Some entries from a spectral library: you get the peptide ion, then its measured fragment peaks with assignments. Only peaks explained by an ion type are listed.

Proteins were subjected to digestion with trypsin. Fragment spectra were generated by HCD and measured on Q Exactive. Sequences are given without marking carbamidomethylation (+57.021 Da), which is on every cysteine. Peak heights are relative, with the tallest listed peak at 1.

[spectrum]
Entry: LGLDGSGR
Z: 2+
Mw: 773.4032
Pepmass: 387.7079
| m/z | Abundance | annotation |
| ----- | ----- | ----- |
| 86.097 | 1.000 | imm. L/I |
| 112.087 | 0.010 | imm. R-NH3 |
| 143.117 | 0.087 | a2 |
| 171.112 | 0.154 | b2 |
| 175.118 | 0.054 | y1 |
| 201.122 | 0.014 | int LD-CO |
| 229.118 | 0.022 | int LD |
| 232.140 | 0.041 | y2 |
| 284.195 | 0.011 | b3 |
| 286.140 | 0.011 | int GLD |
| 293.650 | 0.011 | y6-H2O 2+ |
| 302.654 | 0.025 | y6 2+ |
| 319.170 | 0.010 | y3 |
| 376.192 | 0.273 | y4 |
| 473.207 | 0.012 | y5-H2O |
| 491.219 | 0.299 | y5 |
| 604.302 | 0.104 | y6 |
| 661.323 | 0.279 | y7 |
Estimated probability: 99%

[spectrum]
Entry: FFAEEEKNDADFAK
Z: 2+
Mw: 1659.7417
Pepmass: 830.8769
| m/z | Abundance | annotation |
| ----- | ----- | ----- |
| 120.081 | 0.951 | imm. F |
| 129.102 | 0.346 | y1-H2O |
| 130.086 | 0.253 | y1-NH3 |
| 147.112 | 0.473 | y1 |
| 201.086 | 0.149 | int AE |
| 218.149 | 0.397 | y2 |
| 259.090 | 0.136 | int EE |
| 267.148 | 1.000 | a2 |
| 295.143 | 0.764 | b2 |
| 330.129 | 0.145 | int AEE |
| 365.217 | 0.569 | y3 |
| 366.179 | 0.334 | b3 |
| 480.245 | 0.143 | y4 |
| 495.223 | 0.159 | b4 |
| 551.280 | 0.382 | y5 |
| 648.287 | 0.311 | y11 2+ |
| 648.776 | 0.214 | b11 2+ |
| 683.807 | 0.940 | y12 2+ |
| 757.341 | 0.484 | y13 2+ |
| 780.349 | 0.419 | y7 |
| 908.443 | 0.347 | y8 |
| 1037.486 | 0.387 | y9 |
| 1110.462 | 0.177 | b9 |
| 1166.525 | 0.413 | y10 |
| 1295.571 | 0.262 | y11 |
| 1296.543 | 0.456 | b11 |
| 1366.610 | 0.529 | y12 |
Estimated probability: 99%

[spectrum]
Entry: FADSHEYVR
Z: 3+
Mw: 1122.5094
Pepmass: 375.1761
| m/z | Abundance | annotation |
| ----- | ----- | ----- |
| 110.071 | 0.082 | imm. H |
| 120.081 | 1.000 | imm. F |
| 159.076 | 0.020 | int AD-CO |
| 175.118 | 0.120 | y1 |
| 187.070 | 0.028 | int AD |
| 191.117 | 0.104 | a2 |
| 219.112 | 0.028 | b2 |
| 225.097 | 0.040 | int SH |
| 274.187 | 0.015 | y2 |
| 352.178 | 0.208 | y5 2+ |
| 386.690 | 0.025 | y6-H2O 2+ |
| 395.694 | 0.183 | y6 2+ |
| 411.157 | 0.027 | int ADSH |
| 437.249 | 0.097 | y3 |
| 444.202 | 0.037 | y7-H2O 2+ |
| 444.697 | 0.026 | y7-NH3 2+ |
| 453.207 | 0.200 | y7 2+ |
| 479.720 | 0.062 | y8-H2O 2+ |
| 488.726 | 0.315 | y8 2+ |
| 566.291 | 0.176 | y4 |
| 790.380 | 0.030 | y6 |
Estimated probability: 99%

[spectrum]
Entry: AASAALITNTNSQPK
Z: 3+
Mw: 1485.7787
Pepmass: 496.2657
| m/z | Abundance | annotation |
| ----- | ----- | ----- |
| 115.086 | 1.000 | a2 |
| 131.081 | 0.234 | int AS-CO |
| 143.081 | 0.848 | b2 |
| 157.133 | 0.161 | int AL-CO |
| 159.076 | 0.388 | int AS |
| 185.128 | 0.176 | int AL |
| 212.102 | 0.270 | b3-H2O |
| 216.097 | 0.342 | int TN |
| 230.113 | 0.863 | b3 |
| 244.165 | 0.729 | y2 |
| 256.166 | 0.161 | int AAL |
| 283.138 | 0.187 | b4-H2O |
| 301.149 | 0.192 | b4 |
| 343.196 | 0.425 | int SAAL |
| 354.174 | 0.188 | b5-H2O |
| 372.185 | 0.396 | b5 |
| 385.692 | 0.150 | y7-H2O 2+ |
| 436.219 | 0.159 | y8-H2O 2+ |
| 436.709 | 0.216 | y8-NH3 2+ |
| 459.254 | 0.313 | y4 |
| 467.260 | 0.402 | b6-H2O |
| 485.269 | 0.364 | b6 |
| 573.297 | 0.536 | y5 |
| 674.342 | 0.604 | y6 |
| 770.376 | 0.193 | y7-H2O |
| 771.362 | 0.318 | y7-NH3 |
| 788.387 | 0.583 | y7 |
| 871.425 | 0.342 | y8-H2O |
| 872.412 | 0.545 | y8-NH3 |
| 889.432 | 0.825 | y8 |
| 985.493 | 0.201 | y9-NH3 |
| 1002.517 | 0.256 | y9 |
Estimated probability: 99%